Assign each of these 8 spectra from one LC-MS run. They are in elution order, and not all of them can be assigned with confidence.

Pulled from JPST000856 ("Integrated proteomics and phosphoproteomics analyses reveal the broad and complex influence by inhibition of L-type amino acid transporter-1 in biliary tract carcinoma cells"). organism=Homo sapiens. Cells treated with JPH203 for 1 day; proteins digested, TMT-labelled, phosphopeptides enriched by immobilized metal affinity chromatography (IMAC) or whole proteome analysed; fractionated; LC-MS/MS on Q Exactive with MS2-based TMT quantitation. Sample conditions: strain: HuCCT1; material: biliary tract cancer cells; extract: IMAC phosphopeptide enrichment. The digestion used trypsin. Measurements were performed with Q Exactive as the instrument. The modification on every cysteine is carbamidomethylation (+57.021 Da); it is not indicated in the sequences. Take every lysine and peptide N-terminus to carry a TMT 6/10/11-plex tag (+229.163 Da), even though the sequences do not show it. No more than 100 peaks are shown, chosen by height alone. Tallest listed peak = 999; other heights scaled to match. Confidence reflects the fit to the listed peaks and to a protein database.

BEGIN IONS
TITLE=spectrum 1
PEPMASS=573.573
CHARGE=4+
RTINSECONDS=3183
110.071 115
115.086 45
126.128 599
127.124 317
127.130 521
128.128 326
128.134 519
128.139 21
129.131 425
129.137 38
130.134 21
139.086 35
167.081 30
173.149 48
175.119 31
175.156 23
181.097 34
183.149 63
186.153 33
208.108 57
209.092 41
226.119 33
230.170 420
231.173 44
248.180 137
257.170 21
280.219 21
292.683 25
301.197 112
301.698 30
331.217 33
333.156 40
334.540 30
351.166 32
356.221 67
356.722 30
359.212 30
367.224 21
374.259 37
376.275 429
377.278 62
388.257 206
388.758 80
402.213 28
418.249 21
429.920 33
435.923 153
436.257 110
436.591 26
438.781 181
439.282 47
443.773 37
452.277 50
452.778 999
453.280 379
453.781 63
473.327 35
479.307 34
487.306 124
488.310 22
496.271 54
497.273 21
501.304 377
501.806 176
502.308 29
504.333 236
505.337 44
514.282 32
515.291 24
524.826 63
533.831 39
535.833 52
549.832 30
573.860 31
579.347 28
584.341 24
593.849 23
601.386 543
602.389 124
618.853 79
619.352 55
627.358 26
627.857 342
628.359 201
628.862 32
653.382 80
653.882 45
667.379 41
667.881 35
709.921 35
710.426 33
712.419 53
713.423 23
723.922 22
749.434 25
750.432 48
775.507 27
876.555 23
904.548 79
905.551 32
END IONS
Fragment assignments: [(376.275, "y1 +K"), (504.333, "y2 +Q"), (601.386, "y3 +P"), (301.197, "y3++"), (331.217, "b1 +T"), (418.249, "b2 +S"), (775.507, "b3 +K"), (388.257, "b3++"), (904.548, "b4 +E"), (452.778, "b4++"), (501.304, "b5++ +P"), (549.832, "b6++ +P"), (487.306, "y2-NH3"), (292.683, "y3-NH3++"), (712.419, "y4-NH3"), (443.773, "b4-H2O++"), (584.341, "b7-H2O++"), (627.857, "b8-H3PO4++"), (876.555, "a4"), (226.119, "int QP"), (436.257, "int PLQP"), (230.170, "intact tag"), (126.128, "reporter"), (127.124, "reporter"), (127.130, "reporter"), (128.128, "reporter"), (128.134, "reporter"), (128.139, "reporter"), (129.131, "reporter"), (129.137, "reporter"), (130.134, "reporter"), (231.173, "intact tag 13C"), (301.698, "y3++ 13C"), (377.278, "y1 13C"), (388.758, "b3++ 13C"), (453.280, "b4++ 13C"), (453.781, "b4++ 13C2"), (488.310, "y2-NH3 13C"), (501.806, "b5++ 13C"), (502.308, "b5++ 13C2"), (505.337, "y2 13C"), (602.389, "y3 13C"), (628.359, "b8-H3PO4++ 13C"), (628.862, "b8-H3PO4++ 13C2"), (713.423, "y4-NH3 13C"), (905.551, "b4 13C")]
ID: TSKEPPSS[Phospho]PLQPQK 0.75; or TSKEPPS[Phospho]SPLQPQK 0.25
Protein: La-related protein 4B (LARP4B, Q92615) | Protein positions: 657-670 | Observed mass: 2290.263 Da

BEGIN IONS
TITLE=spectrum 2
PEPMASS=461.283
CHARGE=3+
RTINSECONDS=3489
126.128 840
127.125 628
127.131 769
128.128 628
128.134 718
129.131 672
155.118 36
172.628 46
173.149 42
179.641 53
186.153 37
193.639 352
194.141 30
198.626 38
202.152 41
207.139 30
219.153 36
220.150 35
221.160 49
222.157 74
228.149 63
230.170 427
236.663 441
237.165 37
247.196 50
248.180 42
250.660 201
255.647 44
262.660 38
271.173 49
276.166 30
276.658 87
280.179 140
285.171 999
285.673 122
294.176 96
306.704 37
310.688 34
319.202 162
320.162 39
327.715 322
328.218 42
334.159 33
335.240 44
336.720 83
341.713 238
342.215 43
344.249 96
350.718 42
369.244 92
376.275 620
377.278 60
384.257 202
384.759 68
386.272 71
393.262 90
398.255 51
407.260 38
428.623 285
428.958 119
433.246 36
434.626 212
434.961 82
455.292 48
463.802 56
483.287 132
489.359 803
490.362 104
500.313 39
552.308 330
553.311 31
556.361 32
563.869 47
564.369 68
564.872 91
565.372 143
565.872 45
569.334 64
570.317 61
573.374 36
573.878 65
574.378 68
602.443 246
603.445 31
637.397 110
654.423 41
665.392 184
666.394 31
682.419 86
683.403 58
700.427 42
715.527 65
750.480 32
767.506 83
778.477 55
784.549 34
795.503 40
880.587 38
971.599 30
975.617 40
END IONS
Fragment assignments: [(376.275, "y1 +K"), (489.359, "y2 +L"), (602.443, "y3 +I"), (715.527, "y4 +L"), (386.272, "b1 +R"), (193.639, "b1++"), (500.313, "b2 +N"), (250.660, "b2++"), (334.159, "b3++ +S[Phospho]"), (784.549, "y5-H3PO4"), (483.287, "b2-NH3"), (569.334, "b3-H3PO4"), (285.171, "b3-H3PO4++"), (682.419, "b4-H3PO4"), (341.713, "b4-H3PO4++"), (795.503, "b5-H3PO4"), (398.255, "b5-H3PO4++"), (428.623, "prec-H3PO4+++"), (230.170, "intact tag"), (126.128, "reporter"), (127.125, "reporter"), (127.131, "reporter"), (128.128, "reporter"), (128.134, "reporter"), (129.131, "reporter"), (194.141, "b1++ 13C"), (285.673, "b3-H3PO4++ 13C"), (342.215, "b4-H3PO4++ 13C"), (377.278, "y1 13C"), (428.958, "prec-H3PO4+++ 13C"), (490.362, "y2 13C"), (603.445, "y3 13C")]
ID: RNS[Phospho]LILK 0.85; or other 0.15
Molecular formula: C53[13C]8H111N14[15N]2O17P | Observed mass: 1380.827 Da

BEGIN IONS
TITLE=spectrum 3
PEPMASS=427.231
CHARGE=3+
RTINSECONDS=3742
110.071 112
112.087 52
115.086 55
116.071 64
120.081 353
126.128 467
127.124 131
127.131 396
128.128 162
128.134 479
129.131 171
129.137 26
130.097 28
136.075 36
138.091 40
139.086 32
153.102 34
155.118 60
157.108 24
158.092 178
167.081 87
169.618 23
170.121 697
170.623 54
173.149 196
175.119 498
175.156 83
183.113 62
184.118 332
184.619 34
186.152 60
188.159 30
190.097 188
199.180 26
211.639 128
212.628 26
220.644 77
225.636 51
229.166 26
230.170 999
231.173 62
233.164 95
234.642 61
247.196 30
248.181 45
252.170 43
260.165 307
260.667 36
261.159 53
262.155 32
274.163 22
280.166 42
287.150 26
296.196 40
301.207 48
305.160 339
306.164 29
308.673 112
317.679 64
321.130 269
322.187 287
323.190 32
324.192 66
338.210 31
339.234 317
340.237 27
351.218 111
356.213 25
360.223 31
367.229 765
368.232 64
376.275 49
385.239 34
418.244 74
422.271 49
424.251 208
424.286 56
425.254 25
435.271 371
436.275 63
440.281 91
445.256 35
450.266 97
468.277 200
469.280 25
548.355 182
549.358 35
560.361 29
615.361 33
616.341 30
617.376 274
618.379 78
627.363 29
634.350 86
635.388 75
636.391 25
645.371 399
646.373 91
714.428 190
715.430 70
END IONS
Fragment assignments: [(175.119, "y1 +R"), (322.187, "y2 +F"), (435.271, "y3 +I"), (548.355, "y4 +I"), (367.229, "b1 +H"), (184.118, "b1++"), (468.277, "b2 +T"), (234.642, "b2++"), (157.108, "y1-H2O"), (158.092, "y1-NH3"), (305.160, "y2-NH3"), (418.244, "y3-NH3"), (617.376, "y5-H3PO4"), (714.428, "y6-H3PO4"), (450.266, "b2-H2O"), (225.636, "b2-H2O++"), (274.163, "b3-H2O++"), (634.350, "b4-H3PO4"), (317.679, "b4-H3PO4++"), (339.234, "a1"), (440.281, "a2"), (233.164, "int IF-CO"), (261.159, "int IF"), (110.071, "Imm-H"), (112.087, "Imm-R-NH3"), (120.081, "Imm-F"), (230.170, "intact tag"), (126.128, "reporter"), (127.124, "reporter"), (127.131, "reporter"), (128.128, "reporter"), (128.134, "reporter"), (129.131, "reporter"), (129.137, "reporter"), (184.619, "b1++ 13C"), (231.173, "intact tag 13C"), (306.164, "y2-NH3 13C"), (323.190, "y2 13C"), (340.237, "a1 13C"), (368.232, "b1 13C"), (436.275, "y3 13C"), (469.280, "b2 13C"), (549.358, "y4 13C"), (618.379, "y5-H3PO4 13C"), (715.430, "y6-H3PO4 13C")]
ID: HTPS[Phospho]IIFR 0.95; or HT[Phospho]PSIIFR 0.05
Molecular formula: C53[13C]4H92N14[15N]O16P | Protein: Transmembrane gamma-carboxyglutamic acid protein 4 (PRRG4, Q9BZD6) | Protein positions: 160-167 | Observed mass: 1278.671 Da

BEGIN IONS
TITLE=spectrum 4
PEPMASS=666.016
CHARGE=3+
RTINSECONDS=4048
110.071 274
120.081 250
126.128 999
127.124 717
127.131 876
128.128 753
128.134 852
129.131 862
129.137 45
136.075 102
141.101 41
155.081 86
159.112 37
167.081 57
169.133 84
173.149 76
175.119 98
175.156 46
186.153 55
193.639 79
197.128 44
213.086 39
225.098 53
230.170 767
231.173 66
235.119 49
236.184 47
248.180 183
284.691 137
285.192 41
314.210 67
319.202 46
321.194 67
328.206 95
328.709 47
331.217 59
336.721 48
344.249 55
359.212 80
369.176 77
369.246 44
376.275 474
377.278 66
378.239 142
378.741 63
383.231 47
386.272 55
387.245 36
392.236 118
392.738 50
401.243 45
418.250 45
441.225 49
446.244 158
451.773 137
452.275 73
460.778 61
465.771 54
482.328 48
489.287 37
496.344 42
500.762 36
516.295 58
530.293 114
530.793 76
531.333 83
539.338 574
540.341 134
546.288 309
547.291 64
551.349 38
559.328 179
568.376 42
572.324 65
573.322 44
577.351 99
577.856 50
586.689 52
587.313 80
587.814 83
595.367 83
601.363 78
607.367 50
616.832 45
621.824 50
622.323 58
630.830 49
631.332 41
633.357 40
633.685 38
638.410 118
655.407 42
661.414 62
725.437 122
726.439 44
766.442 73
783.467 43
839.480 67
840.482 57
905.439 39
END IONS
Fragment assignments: [(376.275, "y1 +K"), (539.338, "y2 +Y"), (638.410, "y3 +V"), (725.437, "y4 +S"), (839.480, "y5 +N"), (622.323, "y8++ +QFE"), (386.272, "b1 +R"), (193.639, "b1++"), (441.225, "b5++"), (482.328, "b2-NH3"), (568.376, "b3-H3PO4"), (284.691, "b3-H3PO4++"), (655.407, "b4-H3PO4"), (328.206, "b4-H3PO4++"), (783.467, "b5-H3PO4"), (392.236, "b5-H3PO4++"), (465.771, "b6-H3PO4++"), (530.293, "b7-H3PO4++"), (587.313, "b8-H3PO4++"), (630.830, "b9-H3PO4++"), (633.357, "prec-H3PO4+++"), (120.081, "Imm-F"), (136.075, "Imm-Y"), (230.170, "intact tag"), (126.128, "reporter"), (127.124, "reporter"), (127.131, "reporter"), (128.128, "reporter"), (128.134, "reporter"), (129.131, "reporter"), (129.137, "reporter"), (231.173, "intact tag 13C"), (285.192, "b3-H3PO4++ 13C"), (328.709, "b4-H3PO4++ 13C"), (377.278, "y1 13C"), (392.738, "b5-H3PO4++ 13C"), (530.793, "b7-H3PO4++ 13C"), (540.341, "y2 13C"), (587.814, "b8-H3PO4++ 13C"), (631.332, "b9-H3PO4++ 13C"), (726.439, "y4 13C"), (840.482, "y5 13C")]
ID: RLS[Phospho]SQFENSVYK 0.95; or RLSS[Phospho]QFENSVYK 0.05
Molecular formula: C80[13C]8H141N20[15N]2O28P | Protein: MORC family CW-type zinc finger protein 3 (MORC3, Q14149) | Protein positions: 558-569 | Observed mass: 1995.026 Da

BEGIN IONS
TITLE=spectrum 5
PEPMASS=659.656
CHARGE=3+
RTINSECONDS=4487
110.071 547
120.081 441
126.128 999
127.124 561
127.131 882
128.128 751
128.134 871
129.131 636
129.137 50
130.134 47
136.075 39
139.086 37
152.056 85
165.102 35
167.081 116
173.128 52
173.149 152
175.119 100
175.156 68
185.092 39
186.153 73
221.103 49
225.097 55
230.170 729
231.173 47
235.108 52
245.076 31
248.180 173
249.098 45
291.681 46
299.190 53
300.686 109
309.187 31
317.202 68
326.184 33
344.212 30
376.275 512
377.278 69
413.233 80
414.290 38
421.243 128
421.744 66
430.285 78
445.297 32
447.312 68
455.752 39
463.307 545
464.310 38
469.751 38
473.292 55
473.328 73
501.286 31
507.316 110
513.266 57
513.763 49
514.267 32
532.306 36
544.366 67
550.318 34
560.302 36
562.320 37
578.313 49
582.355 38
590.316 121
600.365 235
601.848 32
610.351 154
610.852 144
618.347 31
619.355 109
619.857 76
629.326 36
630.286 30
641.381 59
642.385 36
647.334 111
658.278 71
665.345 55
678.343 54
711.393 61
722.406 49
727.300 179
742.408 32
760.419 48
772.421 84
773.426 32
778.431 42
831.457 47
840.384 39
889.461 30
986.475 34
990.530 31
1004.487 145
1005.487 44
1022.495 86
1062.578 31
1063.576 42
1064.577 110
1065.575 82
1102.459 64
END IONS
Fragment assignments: [(376.275, "y1 +K"), (463.307, "y2 +S"), (600.365, "y3 +H"), (300.686, "y3++"), (1102.459, "b7"), (445.297, "y2-H2O"), (582.355, "y3-H2O"), (291.681, "y3-H2O++"), (711.393, "y4-NH3"), (413.233, "b2-H3PO4"), (560.302, "b3-H3PO4"), (647.334, "b4-H3PO4"), (727.300, "b4-H2O"), (760.419, "b5-H3PO4"), (840.384, "b5-H2O"), (889.461, "b6-H3PO4"), (1004.487, "b7-H3PO4"), (630.286, "a3"), (225.097, "int HS"), (235.108, "int FS"), (245.076, "int ED"), (110.071, "Imm-H"), (120.081, "Imm-F"), (230.170, "intact tag"), (126.128, "reporter"), (127.124, "reporter"), (127.131, "reporter"), (128.128, "reporter"), (128.134, "reporter"), (129.131, "reporter"), (129.137, "reporter"), (130.134, "reporter"), (231.173, "intact tag 13C"), (377.278, "y1 13C"), (464.310, "y2 13C"), (1005.487, "b7-H3PO4 13C")]
ID: S[Phospho]NFSLEDFQHSK 0.90; or SNFS[Phospho]LEDFQHSK 0.10
Molecular formula: C79[13C]8H132N19[15N]2O29P | Protein: 3-keto-steroid reductase/17-beta-hydroxysteroid dehydrogenase 7 (HSD17B7, P56937) | Protein positions: 177-188 | Observed mass: 1975.946 Da

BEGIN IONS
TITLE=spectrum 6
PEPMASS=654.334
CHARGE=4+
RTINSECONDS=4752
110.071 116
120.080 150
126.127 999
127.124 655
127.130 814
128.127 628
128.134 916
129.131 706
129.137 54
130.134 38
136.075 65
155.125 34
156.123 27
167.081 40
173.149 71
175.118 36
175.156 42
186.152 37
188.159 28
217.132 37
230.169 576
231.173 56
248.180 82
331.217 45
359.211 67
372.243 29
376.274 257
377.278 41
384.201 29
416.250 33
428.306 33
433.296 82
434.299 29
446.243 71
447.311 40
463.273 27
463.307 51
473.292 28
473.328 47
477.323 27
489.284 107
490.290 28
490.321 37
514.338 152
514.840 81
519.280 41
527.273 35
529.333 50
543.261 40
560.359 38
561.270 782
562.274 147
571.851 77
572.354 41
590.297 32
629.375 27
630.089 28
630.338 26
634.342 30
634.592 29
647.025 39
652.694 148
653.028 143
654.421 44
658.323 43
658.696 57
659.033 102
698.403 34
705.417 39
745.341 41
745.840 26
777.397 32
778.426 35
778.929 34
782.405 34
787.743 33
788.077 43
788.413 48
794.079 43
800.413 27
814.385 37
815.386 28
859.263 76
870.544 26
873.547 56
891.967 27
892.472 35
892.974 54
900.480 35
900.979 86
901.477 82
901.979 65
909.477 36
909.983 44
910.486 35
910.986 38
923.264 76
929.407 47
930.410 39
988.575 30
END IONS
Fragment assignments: [(376.274, "y1 +K"), (514.338, "y4++ +FFK"), (571.851, "y5++ +D"), (359.211, "b1 +E"), (446.243, "b2 +S"), (561.270, "b3 +D"), (658.323, "b4 +P"), (778.426, "y10-H3PO4++"), (543.261, "b3-H2O"), (745.341, "b12-H3PO4++"), (331.217, "a1"), (120.080, "Imm-F"), (230.169, "intact tag"), (126.127, "reporter"), (127.124, "reporter"), (127.130, "reporter"), (128.127, "reporter"), (128.134, "reporter"), (129.131, "reporter"), (129.137, "reporter"), (130.134, "reporter"), (231.173, "intact tag 13C"), (377.278, "y1 13C"), (514.840, "y4++ 13C"), (562.274, "b3 13C"), (572.354, "y5++ 13C"), (745.840, "b12-H3PO4++ 13C"), (778.929, "y10-H3PO4++ 13C")]
ID: ESDPFRGS[Phospho]ATDDFFKK 0.95
Molecular formula: C106[13C]12H180N24[15N]3O37P | Protein: Epidermal growth factor receptor substrate 15-like 1 (EPS15L1, Q9UBC2) | Protein positions: 665-680 | Observed mass: 2613.307 Da

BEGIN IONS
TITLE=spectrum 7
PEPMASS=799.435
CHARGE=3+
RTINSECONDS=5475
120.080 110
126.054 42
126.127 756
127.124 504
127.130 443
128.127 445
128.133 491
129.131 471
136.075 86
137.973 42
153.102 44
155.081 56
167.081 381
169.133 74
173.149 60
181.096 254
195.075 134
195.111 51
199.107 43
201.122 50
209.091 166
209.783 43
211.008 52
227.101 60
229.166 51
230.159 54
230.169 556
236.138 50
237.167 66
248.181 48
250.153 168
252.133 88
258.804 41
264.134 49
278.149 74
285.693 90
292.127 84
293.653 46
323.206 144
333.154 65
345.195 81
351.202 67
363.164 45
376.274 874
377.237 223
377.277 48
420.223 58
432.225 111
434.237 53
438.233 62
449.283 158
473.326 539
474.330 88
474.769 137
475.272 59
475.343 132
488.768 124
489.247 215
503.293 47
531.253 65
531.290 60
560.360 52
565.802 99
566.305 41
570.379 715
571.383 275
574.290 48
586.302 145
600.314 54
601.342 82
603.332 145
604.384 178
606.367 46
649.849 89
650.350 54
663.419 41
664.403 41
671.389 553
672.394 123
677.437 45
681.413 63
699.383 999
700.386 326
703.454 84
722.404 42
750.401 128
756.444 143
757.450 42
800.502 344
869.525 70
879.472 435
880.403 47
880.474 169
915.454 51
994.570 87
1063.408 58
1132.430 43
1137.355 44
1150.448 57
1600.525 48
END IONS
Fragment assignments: [(376.274, "y1 +K"), (473.326, "y2 +P"), (237.167, "y2++"), (570.379, "y3 +P"), (285.693, "y3++"), (756.444, "y5 +GE"), (869.525, "y6 +L"), (345.195, "b1 +D"), (432.225, "b2 +S"), (489.247, "b3 +G"), (586.302, "b4 +P"), (699.383, "b5 +L"), (681.413, "y4-H2O"), (879.472, "b7-H3PO4"), (671.389, "a5"), (252.133, "int PPG"), (351.202, "int PPGV"), (438.233, "int PPGVS"), (230.169, "intact tag"), (126.127, "reporter"), (127.124, "reporter"), (127.130, "reporter"), (128.127, "reporter"), (128.133, "reporter"), (129.131, "reporter"), (377.277, "y1 13C"), (474.330, "y2 13C"), (571.383, "y3 13C"), (672.394, "a5 13C"), (700.386, "b5 13C"), (757.450, "y5 13C"), (880.474, "b7-H3PO4 13C")]
ID: DSGPLPT[Phospho]PPGVSLLGEPPK 0.98
Molecular formula: C100[13C]8H177N22[15N]2O34P | Protein: Isoform 2 of Ribonucleoprotein PTB-binding 1 (RAVER1, Q8IY67-2) | Protein positions: 482-500 | Observed mass: 2395.283 Da

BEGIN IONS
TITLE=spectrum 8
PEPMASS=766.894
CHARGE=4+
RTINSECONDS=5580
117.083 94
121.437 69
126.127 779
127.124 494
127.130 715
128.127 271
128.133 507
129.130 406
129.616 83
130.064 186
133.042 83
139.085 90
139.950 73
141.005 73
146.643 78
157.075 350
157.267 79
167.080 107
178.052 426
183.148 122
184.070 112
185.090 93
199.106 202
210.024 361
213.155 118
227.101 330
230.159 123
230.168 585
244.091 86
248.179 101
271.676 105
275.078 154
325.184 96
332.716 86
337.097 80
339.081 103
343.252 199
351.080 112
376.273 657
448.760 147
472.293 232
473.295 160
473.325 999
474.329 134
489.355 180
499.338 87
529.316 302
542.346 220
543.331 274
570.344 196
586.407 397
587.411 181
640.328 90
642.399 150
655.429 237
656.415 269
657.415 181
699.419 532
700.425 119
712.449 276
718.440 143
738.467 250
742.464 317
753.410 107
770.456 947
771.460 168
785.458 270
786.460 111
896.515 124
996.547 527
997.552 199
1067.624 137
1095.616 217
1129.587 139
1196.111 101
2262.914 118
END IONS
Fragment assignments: [(376.273, "y1 +K"), (489.355, "y2 +I"), (586.407, "y3 +P"), (343.252, "b1 +L"), (472.293, "b2 +E"), (543.331, "b3 +A"), (656.415, "b4 +I"), (785.458, "b5 +E"), (1129.587, "b8 +TQD"), (996.547, "b7-H2O"), (275.078, "int GCG"), (325.184, "int PLN"), (133.042, "Imm-C(cam)"), (230.168, "intact tag"), (126.127, "reporter"), (127.124, "reporter"), (127.130, "reporter"), (128.127, "reporter"), (128.133, "reporter"), (129.130, "reporter"), (587.411, "y3 13C"), (657.415, "b4 13C"), (786.460, "b5 13C"), (997.552, "b7-H2O 13C")]
ID: LEAIETQDPSLGCGLPLNCT[Phospho]PIK 0.75; or LEAIETQDPS[Phospho]LGCGLPLNCTPIK 0.15
Protein: Histone chaperone ASF1B (ASF1B, Q9NVP2) | Protein positions: 160-182 | Observed mass: 3063.547 Da